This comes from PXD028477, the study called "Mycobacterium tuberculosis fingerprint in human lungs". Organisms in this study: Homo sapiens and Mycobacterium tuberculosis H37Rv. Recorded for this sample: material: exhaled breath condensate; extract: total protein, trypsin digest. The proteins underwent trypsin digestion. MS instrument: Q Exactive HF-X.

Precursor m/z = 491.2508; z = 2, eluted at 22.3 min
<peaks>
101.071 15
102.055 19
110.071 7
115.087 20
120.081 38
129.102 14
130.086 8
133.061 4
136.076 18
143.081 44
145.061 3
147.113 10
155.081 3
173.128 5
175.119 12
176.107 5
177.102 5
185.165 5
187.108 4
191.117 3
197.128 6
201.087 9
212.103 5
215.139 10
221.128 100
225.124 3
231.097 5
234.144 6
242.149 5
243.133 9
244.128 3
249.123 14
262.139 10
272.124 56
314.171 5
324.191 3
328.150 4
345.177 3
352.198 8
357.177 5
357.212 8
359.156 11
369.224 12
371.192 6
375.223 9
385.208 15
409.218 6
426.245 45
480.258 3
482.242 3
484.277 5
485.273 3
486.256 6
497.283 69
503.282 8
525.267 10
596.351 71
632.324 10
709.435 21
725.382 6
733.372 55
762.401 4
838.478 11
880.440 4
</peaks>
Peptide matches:
  TFTEQLDK [90%]
Mods: none; Theoretical neutral mass: 980.4815 Da; Precursor error: +5.7 ppm; Share of listed intensity explained: 39%; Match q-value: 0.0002; Protein match: Alanine--tRNA ligase (alaS, P9WFW7); Protein's organism: Mycobacterium tuberculosis; Measured neutral mass: 980.487 Da; Order taken from the database: none
Peaks accounted for: 147.11 y1 | 262.14 y2 | 375.22 y3 | 503.28 y4 | 632.32 y5 | 733.37 y6 | 880.44 y7 | 249.12 b2 | 129.10 y1-H2O | 130.09 y1-NH3 | 244.13 y2-H2O | 357.21 y3-H2O | 485.27 y4-H2O | 486.26 y4-NH3 | 221.13 a2 | 482.24 precursor-H2O++ | 357.18 QLD internal | 359.16 TEQ internal | 371.19 EQL internal | 101.07 immonium Q | 102.06 immonium E | 120.08 immonium F